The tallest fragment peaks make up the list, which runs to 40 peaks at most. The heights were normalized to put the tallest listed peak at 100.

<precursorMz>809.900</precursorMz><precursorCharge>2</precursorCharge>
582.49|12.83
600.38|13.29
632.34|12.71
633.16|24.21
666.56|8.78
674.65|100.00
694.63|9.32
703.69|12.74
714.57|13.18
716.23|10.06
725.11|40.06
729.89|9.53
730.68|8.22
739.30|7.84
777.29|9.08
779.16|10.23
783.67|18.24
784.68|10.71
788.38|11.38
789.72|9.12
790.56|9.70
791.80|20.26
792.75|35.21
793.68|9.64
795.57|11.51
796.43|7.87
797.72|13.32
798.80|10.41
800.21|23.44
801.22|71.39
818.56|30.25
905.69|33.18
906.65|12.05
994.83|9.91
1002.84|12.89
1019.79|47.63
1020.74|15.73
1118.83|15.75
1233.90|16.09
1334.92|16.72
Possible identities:
1. AAAATDVNSPSSSLEAK - 99%
Calculated monoisotopic mass: 1617.7846 Da
Intensity explained: 45%
Bond coverage: 7 of 16
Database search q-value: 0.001
Protein: Plastid lipid-associated protein/fibrillin conserved domain-containing protein (SELMODRAFT_150245, D8RV95)
Location: 39-55
Species: Selaginella moellendorffii
Neutral mass: 1617.785 Da
Cleavage: one end was not made by the enzyme
Order not fixed by the main ion series: P10-K17
Assigned peaks:
801.22,precursor-H2O(2+)
1019.79,y10
905.69,y9
818.56,y8
783.67,b9-H2O
1334.92,y13
1233.90,y12
1118.83,y11
1020.74,y10 M+1
600.38,b7
714.57,b8
582.49,b7-H2O
703.69,y14(2+) or y7-H2O
906.65,y9 M+1
784.68,b9-H2O M+1
739.30,y15(2+)

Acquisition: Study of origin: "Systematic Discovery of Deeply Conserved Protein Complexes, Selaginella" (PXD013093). The sample was taken from Selaginella moellendorffii. Conditions of this sample: run type: fraction series; material: green tissue; extract: native protein extract, size exclusion chromatography; fraction: SEC fraction 23. The proteins underwent trypsin digestion. Run on Orbitrap Fusion Lumos. Low-resolution MS/MS; allow 0.5 m/z on fragment masses.